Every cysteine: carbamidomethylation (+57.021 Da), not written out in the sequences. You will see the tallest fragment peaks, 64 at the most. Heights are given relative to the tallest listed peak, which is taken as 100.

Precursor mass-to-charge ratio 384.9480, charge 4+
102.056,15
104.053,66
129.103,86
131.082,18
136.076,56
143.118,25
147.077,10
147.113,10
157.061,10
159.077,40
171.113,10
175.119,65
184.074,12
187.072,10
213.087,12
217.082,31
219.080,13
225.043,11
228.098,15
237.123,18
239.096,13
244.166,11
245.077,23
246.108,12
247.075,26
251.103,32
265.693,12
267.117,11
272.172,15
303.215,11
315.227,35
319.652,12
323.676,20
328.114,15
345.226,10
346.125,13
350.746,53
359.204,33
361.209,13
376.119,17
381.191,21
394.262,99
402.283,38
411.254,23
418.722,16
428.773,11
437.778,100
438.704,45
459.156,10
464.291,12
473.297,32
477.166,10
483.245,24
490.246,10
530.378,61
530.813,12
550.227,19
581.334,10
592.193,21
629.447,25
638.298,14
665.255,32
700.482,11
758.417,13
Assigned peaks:
- 175.119: y1
- 303.215: y2
- 402.283: y3
- 530.378: y4
- 265.693: y4++
- 629.447: y5
- 315.227: y5++
- 700.482: y6
- 350.746: y6++
- 394.262: y7++
- 437.778: y8++
- 473.297: y9++
- 530.813: y10++
- 581.334: y11++
- 247.075: b2
- 376.119: b3
- 477.166: b4
- 592.193: b5
- 428.773: y8-H2O++
- 464.291: y9-H2O++
- 459.156: b4-H2O
- 219.080: a2
- 131.082: int AS-CO
- 143.118: int AV-CO
- 159.077: int AS
- 171.113: int AV
- 187.072: int DA
- 217.082: int TD
- 228.098: int ASS-H2O
- 245.077: int DE
- 246.108: int ASS
- 328.114: int DET-H2O
- 346.125: int DET
- 102.056: imm. E
- 104.053: imm. M
Suggested sequence: MDETDASSAVKVKR
Confidence: very high
Molecular formula: C62H109N19O24S; Matched intensity: 62%; Backbone bonds with an ion: 12 of 13; Measured neutral mass: 1535.763 Da

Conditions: The sample derives from Homo sapiens. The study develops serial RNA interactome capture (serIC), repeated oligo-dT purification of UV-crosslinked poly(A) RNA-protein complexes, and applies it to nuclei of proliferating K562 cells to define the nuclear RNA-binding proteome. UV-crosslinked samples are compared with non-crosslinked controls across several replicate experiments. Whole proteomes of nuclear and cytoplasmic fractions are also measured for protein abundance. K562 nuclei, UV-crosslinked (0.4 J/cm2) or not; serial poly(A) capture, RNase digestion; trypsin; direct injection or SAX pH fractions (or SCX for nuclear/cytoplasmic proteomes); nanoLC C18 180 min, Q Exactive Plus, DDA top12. Experimental condition: strain: K562; material: nuclear fraction; extract: total protein; method: nanoLC-MS/MS Q Exactive Plus, data-dependent. Digestion: trypsin. MS2 fragmentation method: HCD.